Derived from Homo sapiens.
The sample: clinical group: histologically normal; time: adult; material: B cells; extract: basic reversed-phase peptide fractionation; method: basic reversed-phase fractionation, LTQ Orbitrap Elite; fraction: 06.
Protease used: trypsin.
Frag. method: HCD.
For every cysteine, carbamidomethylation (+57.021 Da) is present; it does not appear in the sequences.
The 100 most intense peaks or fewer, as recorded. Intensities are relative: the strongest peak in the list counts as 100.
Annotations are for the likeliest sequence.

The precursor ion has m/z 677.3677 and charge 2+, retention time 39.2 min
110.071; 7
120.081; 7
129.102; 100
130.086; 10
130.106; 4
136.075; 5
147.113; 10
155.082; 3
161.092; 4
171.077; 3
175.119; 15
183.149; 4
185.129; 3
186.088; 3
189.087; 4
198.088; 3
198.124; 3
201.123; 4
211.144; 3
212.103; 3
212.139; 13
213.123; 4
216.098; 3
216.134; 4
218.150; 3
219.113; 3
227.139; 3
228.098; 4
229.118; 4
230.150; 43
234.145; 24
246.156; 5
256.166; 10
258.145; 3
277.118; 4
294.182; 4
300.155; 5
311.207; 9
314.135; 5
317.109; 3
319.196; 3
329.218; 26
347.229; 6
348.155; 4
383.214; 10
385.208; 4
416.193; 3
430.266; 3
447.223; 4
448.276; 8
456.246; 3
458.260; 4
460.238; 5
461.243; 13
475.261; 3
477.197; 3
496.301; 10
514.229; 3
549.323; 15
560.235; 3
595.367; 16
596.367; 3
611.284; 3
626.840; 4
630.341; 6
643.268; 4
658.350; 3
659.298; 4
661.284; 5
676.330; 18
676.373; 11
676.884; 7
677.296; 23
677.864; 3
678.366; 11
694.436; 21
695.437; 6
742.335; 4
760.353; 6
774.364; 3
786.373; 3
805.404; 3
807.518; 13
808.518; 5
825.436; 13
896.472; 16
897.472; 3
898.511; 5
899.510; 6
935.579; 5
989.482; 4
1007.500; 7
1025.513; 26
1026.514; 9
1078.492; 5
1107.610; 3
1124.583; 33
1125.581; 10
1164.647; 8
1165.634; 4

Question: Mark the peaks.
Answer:
147.113  y(1)
234.145  y(2)
347.229  y(3)
448.276  y(4)
549.323  y(5)
825.436  y(7)
896.472  y(8)
1025.513  y(9)
1124.583  y(10)
626.840  y(11)²⁺
230.150  b(2)
329.218  b(3)
458.260  b(4)
805.404  b(7)
1007.500  b(9)
129.102  y(1)-H2O
130.086  y(1)-NH3
216.134  y(2)-H2O
430.266  y(4)-H2O
212.139  b(2)-H2O
213.123  b(2)-NH3
311.207  b(3)-H2O
658.350  b(6)-H2O
201.123  int(IS)
219.113  int(AF)
229.118  int(VE)
277.118  int(FQ(deam))
300.155  int(VEA)
348.155  int(EAF)
447.223  int(VEAF)
477.197  int(EAFQ(deam))
120.081  imm F
130.106  y(1)-H2O isotope
897.472  y(8) isotope
1026.514  y(9) isotope
1125.581  y(10) isotope

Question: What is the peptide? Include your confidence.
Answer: TKVEAFQ(deam)TTISK
P(correct): 0.99

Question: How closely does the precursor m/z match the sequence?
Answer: Theory gives m/z 677.3666; the error is then +1.6 ppm.

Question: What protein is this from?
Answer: Proteasome activator complex subunit 2 (PSME2, Q9UL46), residues 155 to 166.

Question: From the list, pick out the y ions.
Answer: y1, y2, y3, y4, y5, y7, y8, y9, y10 and y11.

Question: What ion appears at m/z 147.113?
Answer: The peak at m/z 147.113 comes from y(1), that is, the last residue (K), charge 1+.